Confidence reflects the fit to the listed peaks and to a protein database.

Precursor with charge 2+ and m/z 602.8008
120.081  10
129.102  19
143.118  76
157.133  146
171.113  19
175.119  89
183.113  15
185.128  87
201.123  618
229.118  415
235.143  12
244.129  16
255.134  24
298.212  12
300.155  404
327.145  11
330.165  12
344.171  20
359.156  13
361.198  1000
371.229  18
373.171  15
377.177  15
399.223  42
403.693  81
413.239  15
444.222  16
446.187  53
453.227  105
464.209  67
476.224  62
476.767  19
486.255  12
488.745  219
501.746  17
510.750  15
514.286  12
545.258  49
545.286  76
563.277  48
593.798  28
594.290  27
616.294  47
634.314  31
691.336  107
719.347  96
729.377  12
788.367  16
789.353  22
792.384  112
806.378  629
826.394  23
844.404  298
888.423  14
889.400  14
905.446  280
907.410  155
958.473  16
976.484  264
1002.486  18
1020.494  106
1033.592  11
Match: DLAVSDKDWR - very high
Chemical formula: C52H81N15O18 | Monoisotopic mass: 1203.5884 Da | Cleavages seen: 8 of 9 | Measured neutral mass: 1203.587 Da
Annotated peaks:
| m/z | ion |
|---|---|
| 175.119 | y1 +R |
| 361.198 | y2 +W |
| 476.224 | y3 +D |
| 719.347 | y5 +DK |
| 806.378 | y6 +S |
| 403.693 | y6^2 |
| 905.446 | y7 +V |
| 453.227 | y7^2 |
| 976.484 | y8 +A |
| 488.745 | y8^2 |
| 545.286 | y9^2 +L |
| 229.118 | b2 +DL |
| 300.155 | b3 +A |
| 399.223 | b4 +V |
| 486.255 | b5 +S |
| 729.377 | b7 +DK |
| 844.404 | b8 +D |
| 344.171 | y2-NH3 |
| 788.367 | y6-H2O |
| 789.353 | y6-NH3 |
| 888.423 | y7-NH3 |
| 444.222 | y7-H2O^2 |
| 958.473 | y8-H2O |
| 826.394 | b8-H2O |
| 201.123 | a2 |
| 371.229 | a4 |
| 593.798 | parent-H2O^2 |
| 594.290 | parent-NH3^2 |
| 143.118 | internal-AV-CO |
| 157.133 | internal-LA-CO |
| 171.113 | internal-AV |
| 185.128 | internal-LA |
| 244.129 | internal-DK |
| 359.156 | internal-DKD |
| 373.171 | internal-AVSD |
| 446.187 | internal-SDKD |

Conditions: The sample was sourced from Chlamydomonas reinhardtii. The sample: material: soluble secretome of mating gametes; extract: SDS-PAGE gel slice, tryptic digest. Proteins were proteolysed with trypsin. MS instrument: Orbitrap Fusion.